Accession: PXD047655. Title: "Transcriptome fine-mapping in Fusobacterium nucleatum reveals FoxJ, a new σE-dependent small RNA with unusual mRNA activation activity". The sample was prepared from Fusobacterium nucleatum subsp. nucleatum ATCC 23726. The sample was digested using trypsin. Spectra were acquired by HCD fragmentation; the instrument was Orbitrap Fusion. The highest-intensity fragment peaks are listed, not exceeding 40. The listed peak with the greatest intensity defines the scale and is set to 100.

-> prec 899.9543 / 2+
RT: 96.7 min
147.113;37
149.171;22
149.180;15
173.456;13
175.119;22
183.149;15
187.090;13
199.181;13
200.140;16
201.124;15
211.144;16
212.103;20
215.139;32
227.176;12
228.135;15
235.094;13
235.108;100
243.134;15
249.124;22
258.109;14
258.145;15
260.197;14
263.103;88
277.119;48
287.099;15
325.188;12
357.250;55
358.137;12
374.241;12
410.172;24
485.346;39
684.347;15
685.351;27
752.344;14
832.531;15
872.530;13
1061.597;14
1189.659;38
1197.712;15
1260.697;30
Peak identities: 147.113: y(1) +K | 260.197: y(2) +I | 357.250: y(3) +P | 485.346: y(4) +K | 832.531: y(7) +FSI | 1061.597: y(9) +ND | 1189.659: y(11) +GA | 1260.697: y(12) +A | 263.103: b(2) +DF | 410.172: b(3) +F | 235.108: a(2) | 183.149: int. PI-CO | 201.124: int. SI | 211.144: int. PI | 249.124: int. FE-CO | 258.109: int. EAG | 277.119: int. FE | 358.137: int. GAND
Match: DFFEAGANDFSIKPIK (99%)
Mods: none
Molecular formula: C84H123N19O25
Matched intensity: 62%
Cleavages seen: 10 of 15
Protein: Response regulator receiver domain protein (HMPREF0397_1619, D5REI4)
Protein positions: 91-106
Residues the ladder does not order: D1-F2, G6-A7, N8-D9, F10-I12